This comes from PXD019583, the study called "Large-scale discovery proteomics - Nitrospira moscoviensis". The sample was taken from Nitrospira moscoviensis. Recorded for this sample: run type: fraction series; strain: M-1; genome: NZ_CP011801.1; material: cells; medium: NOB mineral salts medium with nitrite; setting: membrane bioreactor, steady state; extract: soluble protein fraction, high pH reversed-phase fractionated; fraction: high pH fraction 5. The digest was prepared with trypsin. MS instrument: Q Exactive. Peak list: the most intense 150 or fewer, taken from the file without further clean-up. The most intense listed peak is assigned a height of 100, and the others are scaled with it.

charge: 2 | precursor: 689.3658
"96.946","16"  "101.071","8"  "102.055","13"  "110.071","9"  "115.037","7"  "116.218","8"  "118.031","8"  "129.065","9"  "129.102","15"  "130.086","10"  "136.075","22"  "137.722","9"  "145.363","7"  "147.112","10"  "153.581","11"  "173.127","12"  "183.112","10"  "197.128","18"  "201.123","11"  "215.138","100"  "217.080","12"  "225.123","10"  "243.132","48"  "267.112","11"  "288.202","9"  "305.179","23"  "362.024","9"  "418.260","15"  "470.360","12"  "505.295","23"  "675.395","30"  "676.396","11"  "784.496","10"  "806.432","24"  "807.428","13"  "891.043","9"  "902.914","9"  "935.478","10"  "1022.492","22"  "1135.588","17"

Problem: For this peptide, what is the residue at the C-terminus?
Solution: K, lysine.

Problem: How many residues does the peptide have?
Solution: It has 13 residues.

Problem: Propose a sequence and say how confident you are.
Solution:
1. EILSEMGLSLGTK 0.99

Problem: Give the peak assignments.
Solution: a2 = 215.138, b2 = 243.132, y7 = 675.395, y8 = 806.432, y3 = 305.179, y5 = 505.295, y10 = 1022.492, y11 = 1135.588, y1-H2O = 129.102, y4 = 418.260, a1 = 102.055, y8 iso1 = 807.428, internal SE = 217.080, internal LS-CO = 173.127, y7 iso1 = 676.396, internal LS = 201.123, internal LS-H2O = 183.112, b2-H2O = 225.123, y9 = 935.478, y1 = 147.112, y1-NH3 = 130.086